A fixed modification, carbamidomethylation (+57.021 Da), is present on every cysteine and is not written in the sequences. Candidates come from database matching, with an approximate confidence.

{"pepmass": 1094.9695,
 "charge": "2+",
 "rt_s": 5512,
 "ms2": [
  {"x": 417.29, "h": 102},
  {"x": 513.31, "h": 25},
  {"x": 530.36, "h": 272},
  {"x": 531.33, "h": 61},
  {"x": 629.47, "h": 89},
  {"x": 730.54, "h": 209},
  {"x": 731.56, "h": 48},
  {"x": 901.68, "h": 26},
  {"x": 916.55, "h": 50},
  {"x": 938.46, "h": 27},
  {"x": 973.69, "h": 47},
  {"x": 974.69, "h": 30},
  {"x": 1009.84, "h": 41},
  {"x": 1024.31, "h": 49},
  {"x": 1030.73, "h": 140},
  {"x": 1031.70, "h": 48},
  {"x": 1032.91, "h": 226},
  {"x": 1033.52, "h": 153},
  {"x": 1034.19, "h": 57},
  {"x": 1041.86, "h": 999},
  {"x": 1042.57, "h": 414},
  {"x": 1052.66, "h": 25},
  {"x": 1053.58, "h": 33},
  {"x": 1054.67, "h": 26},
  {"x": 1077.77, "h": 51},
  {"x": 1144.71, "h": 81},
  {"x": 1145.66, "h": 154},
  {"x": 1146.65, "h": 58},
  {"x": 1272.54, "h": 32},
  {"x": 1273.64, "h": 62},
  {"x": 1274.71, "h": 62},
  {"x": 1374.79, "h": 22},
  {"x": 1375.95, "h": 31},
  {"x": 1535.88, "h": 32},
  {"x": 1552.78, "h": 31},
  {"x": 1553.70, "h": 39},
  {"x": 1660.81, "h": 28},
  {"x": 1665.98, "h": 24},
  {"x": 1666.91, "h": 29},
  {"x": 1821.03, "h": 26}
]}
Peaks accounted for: 417.29 [y3], 530.36 [y4], 629.47 [y5], 730.54 [y6], 973.69 [y8], 1030.73 [y9], 1144.71 [y10], 1374.79 [y12], 513.31 [y4-17], 531.33 [y4 isotope], 731.56 [y6 isotope], 974.69 [y8 isotope], 1031.70 [y9 isotope]
Match: VYCDM(+31.99)NTENGGWTVIQNR
Probability correct: 85%
Monoisotopic mass: 2187.9314 Da; Error: -3.2 ppm; Explained intensity: 30%; Protein: Fibrinogen beta chain (FGB, P02675); Location: 268-285; Measured neutral mass: 2187.924 Da; Order not shown by the fragments: V1-N6, T7-E8, G11-W12, Q16-R18

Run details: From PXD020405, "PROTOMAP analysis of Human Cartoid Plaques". The sample material stems from Homo sapiens. Conditions of this sample: material: carotid atherosclerotic plaque tissue; clinical group: carotid atherosclerosis; method: SDS-PAGE in-gel tryptic digest, label-free LC-MS/MS; fraction: gel band 10. Proteins were subjected to digestion with trypsin. Acquired with CID fragmentation. Fragment masses are of low resolution, good to about 0.5 m/z.